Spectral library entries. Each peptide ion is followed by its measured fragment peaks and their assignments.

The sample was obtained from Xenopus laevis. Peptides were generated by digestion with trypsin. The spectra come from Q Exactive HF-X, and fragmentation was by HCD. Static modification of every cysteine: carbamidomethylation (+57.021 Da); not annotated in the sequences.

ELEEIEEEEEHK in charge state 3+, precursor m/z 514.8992
102.055 <64> a1,
110.072 <31> imm(H),
120.081 <14>,
129.102 <76> y1-H2O,
147.113 <17> y1,
173.129 <21>,
175.119 <17>,
181.108 <15>,
192.077 <17>,
197.129 <100>,
201.123 <15>,
209.103 <58>,
215.139 <60> a2,
225.124 <22> b2-H2O,
231.098 <16>,
241.082 <28>,
243.134 <23> b2,
252.134 <24>,
259.092 <37>,
284.172 <23> y2,
354.166 <15> b3-H2O,
370.705 <13>,
376.194 <12>,
456.191 <26> y7-H2O^2,
489.278 <29>,
521.737 <12> y8^2,
542.256 <14> y4,
547.247 <13>,
572.315 <24>,
590.325 <16>,
660.330 <12>,
671.299 <18> y5,
740.403 <18>,
758.417 <15>,
761.378 <14>,
800.342 <30> y6,
827.436 <25>,
858.431 <50>,
911.369 <13> y7-H2O,
929.383 <34> y7
How sure: 99%

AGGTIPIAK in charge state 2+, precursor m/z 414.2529
101.071 <20> a2,
110.071 <29>,
120.081 <28>,
129.066 <37> b2,
129.102 <38> y1-H2O,
130.086 <14> y1-NH3,
136.076 <39>,
139.086 <9>,
141.065 <7>,
147.112 <17> y1,
169.133 <9>,
170.060 <11>,
175.119 <15>,
183.149 <11> internal IP-CO,
186.087 <8> b3,
200.139 <8> y2-H2O,
211.144 <13> internal IP,
214.267 <15>,
218.150 <31> y2,
233.132 <8>,
238.118 <39>,
249.159 <8>,
269.124 <10> b4-H2O,
272.171 <14>,
282.181 <13> internal PIA,
283.176 <15>,
301.637 <12>,
311.171 <9>,
338.895 <7>,
377.195 <7>,
428.286 <100> y4,
541.371 <13> y5,
566.203 <8>,
568.346 <10>,
590.324 <29>,
661.362 <8>,
699.438 <15> y7,
713.317 <8>,
738.450 <7> y8-H2O,
756.458 <25> y8
How sure: 99%